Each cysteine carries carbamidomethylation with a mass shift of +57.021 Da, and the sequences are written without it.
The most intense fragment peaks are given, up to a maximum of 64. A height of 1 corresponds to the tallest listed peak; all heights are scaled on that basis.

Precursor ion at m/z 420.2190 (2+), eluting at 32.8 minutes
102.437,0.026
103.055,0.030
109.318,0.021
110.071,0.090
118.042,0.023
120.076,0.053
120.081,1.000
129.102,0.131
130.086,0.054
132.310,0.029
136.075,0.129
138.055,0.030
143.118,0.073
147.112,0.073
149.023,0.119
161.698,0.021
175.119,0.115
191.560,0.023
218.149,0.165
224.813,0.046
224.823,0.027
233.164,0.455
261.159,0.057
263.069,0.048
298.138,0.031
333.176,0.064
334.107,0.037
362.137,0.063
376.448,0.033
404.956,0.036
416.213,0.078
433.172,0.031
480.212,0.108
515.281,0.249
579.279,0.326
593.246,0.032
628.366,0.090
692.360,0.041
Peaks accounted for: 120.081 = Imm-F, 233.164 = a2, 579.279 = y5, 515.281 = y5-64, 218.149 = y2, 129.102 = y1-18, 480.212 = y4, 628.366 = y6-64, 416.213 = y4-64, 147.112 = y1, 333.176 = y3, 362.137 = internal-VM(+15.99)D, 261.159 = b2, 130.086 = y1-17, 263.069 = internal-M(+15.99)D, 692.360 = y6, 334.107 = internal-M(+15.99)DA, 433.172 = internal-VM(+15.99)DA
Peptide call: FLVM(+15.99)DAK
Confidence: 99%
Close rivals: none in contention
Monoisotopic mass: 838.4259 Da | Error: -2.9 ppm | Matched intensity: 76% | Backbone bonds with an ion: 6 of 6 | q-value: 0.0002 | Precursor neutral mass: 838.423 Da

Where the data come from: The sample: organism: Arabidopsis thaliana; strain: Col-0; material: purified chloroplasts from rosette leaves; time: about 9 weeks after sowing; medium: potting mix, short day (10 h light); extract: PreOmics iST lysis, S-trap tryptic digest. The sample was digested using trypsin. Note that the data were acquired on Q Exactive HF with HCD fragmentation.